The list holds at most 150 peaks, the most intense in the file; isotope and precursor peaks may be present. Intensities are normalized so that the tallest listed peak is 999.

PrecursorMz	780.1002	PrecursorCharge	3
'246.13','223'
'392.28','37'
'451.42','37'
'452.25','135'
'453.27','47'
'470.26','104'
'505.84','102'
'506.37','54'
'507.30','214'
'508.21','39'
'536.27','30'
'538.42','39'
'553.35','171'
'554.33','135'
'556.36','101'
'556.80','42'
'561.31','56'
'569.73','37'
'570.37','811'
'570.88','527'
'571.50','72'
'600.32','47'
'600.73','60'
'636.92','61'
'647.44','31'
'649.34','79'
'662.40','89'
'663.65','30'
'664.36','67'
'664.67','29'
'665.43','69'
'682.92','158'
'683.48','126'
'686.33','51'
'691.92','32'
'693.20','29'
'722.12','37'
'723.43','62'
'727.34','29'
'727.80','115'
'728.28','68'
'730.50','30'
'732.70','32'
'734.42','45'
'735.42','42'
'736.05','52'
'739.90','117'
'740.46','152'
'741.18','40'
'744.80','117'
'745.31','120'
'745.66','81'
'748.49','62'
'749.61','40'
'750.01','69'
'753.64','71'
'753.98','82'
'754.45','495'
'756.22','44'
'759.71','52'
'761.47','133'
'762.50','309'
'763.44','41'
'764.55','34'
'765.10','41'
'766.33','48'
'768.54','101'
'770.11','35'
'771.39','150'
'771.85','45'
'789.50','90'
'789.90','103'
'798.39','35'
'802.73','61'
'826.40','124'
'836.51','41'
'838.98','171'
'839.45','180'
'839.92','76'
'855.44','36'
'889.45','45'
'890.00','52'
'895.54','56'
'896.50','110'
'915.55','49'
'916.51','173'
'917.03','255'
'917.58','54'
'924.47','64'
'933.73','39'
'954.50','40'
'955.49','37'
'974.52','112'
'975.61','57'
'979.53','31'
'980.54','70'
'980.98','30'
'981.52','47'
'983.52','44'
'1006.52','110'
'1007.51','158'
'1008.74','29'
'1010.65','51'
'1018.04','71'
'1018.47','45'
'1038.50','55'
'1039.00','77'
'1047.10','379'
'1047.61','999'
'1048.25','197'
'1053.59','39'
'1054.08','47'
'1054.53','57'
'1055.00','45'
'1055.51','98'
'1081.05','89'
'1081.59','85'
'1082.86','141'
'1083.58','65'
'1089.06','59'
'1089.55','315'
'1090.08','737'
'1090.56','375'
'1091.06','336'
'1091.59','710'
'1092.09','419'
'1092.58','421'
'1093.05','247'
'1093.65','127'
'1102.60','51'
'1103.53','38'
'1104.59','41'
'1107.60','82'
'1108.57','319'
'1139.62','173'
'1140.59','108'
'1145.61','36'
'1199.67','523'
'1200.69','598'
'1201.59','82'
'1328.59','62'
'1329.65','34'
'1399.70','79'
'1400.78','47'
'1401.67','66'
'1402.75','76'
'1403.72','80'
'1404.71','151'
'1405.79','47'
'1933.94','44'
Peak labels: [(246.13, "y2 +AR"), (561.31, "y5 +SID"), (662.40, "y6 +T"), (761.47, "y7 +V"), (974.52, "y9 +NV"), (1102.60, "y11 +GA"), (1199.67, "y12 +P"), (600.32, "y12++"), (1328.59, "y13 +E"), (1399.70, "y14 +A"), (916.51, "y15++ +K[+304.2071]"), (392.28, "b1 +[+304.2071]-S"), (507.30, "b2 +D"), (470.26, "b3++ +K[+304.2071]"), (1010.65, "b4 +A"), (505.84, "b4++"), (1139.62, "b5 +E"), (570.37, "b5++"), (682.92, "b8++ +PGA"), (739.90, "b9++ +N"), (789.90, "b10++ +V"), (839.45, "b11++ +V"), (1047.10, "b15++"), (1082.86, "b16++ +A"), (508.21, "b2 iso1"), (975.61, "y9 iso1"), (1103.53, "y11 iso1"), (1140.59, "b5 iso1"), (1329.65, "y13 iso1"), (1400.78, "y14 iso1")]
Leading candidate: [+304.2071]-SDK[+304.2071]AEPGANVVTSIDAR (prob. 99%)
Precursor error: +0.1 ppm | Explained intensity: 24% | Backbone bonds with an ion: 13 of 16 | Protein: Cell division protein FtsI [Peptidoglycan synthetase] (KY5_2722c, A0A291Q7H5) | Neutral mass: 2337.279 Da

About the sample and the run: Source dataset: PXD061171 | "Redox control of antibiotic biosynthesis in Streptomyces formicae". The sample comes from Streptomyces formicae. Recorded for this sample: material: whole-cell biomass; medium: SFM agar; time: 5 days growth. Enzyme used for proteolysis: trypsin. Acquired on Orbitrap Eclipse with CID. MS2 resolution: low (0.5 m/z tolerance).